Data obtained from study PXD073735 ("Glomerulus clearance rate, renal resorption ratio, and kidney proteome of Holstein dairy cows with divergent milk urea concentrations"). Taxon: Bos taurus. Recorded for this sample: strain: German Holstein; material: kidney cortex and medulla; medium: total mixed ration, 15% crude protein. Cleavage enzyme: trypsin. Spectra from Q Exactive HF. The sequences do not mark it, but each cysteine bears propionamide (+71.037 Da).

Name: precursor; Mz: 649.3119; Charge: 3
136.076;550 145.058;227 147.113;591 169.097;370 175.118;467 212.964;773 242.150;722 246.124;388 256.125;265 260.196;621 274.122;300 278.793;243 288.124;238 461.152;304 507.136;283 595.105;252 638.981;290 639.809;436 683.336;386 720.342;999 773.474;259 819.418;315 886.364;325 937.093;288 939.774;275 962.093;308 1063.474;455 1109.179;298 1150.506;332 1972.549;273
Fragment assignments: y1 +K 147.113, y2 +I 260.196, y6 720.342, y7 +V 819.418, y9 +ED 1063.474, y10 +S 1150.506, b2 +LQ 242.150, b6 683.336, internal SEED 461.152
Interpretation: LQPTENLSEDVSEEDIK
Probability: 0.99
Alternative assignments: -
PTMs: none
Theoretical neutral mass: 1944.9164 Da
Mass error: -1.3 ppm
Share of listed intensity explained: 40%
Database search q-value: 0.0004
Protein's organism: Bos taurus
Neutral mass: 1944.914 Da
Order taken from the database: L1-Q2, P3-N6, E9-D10, S12-D15